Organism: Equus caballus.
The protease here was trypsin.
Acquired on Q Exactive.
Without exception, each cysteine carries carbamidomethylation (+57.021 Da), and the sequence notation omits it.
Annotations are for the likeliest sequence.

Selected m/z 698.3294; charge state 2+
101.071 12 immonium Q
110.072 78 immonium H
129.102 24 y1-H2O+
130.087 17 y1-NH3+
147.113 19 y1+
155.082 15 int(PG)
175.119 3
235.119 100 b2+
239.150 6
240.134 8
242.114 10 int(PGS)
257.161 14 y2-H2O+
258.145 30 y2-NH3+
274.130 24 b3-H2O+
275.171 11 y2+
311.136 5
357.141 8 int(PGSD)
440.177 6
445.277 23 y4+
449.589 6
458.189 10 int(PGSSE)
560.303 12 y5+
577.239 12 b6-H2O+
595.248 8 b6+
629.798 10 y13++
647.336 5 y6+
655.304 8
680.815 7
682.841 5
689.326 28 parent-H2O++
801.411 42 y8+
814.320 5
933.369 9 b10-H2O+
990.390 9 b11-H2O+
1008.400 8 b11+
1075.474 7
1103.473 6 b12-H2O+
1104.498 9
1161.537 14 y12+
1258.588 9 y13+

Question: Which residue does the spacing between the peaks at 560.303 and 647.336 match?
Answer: Spacing 87.033 -> serine (S), residue mass 87.032.

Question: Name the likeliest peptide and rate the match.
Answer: {"HPGSSEPGSDGLQK": "high, 99%"}

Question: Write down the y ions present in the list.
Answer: y1, y2, y4, y5, y6, y8, y12 and y13.

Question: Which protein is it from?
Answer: Fibrinogen A-alpha chain (O97641), residues 284 to 297; it is shared, with other genes numbering 2.

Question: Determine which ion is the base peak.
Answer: That's b2+ at m/z 235.119, in other words the first 2 residues (HP), charge 1+.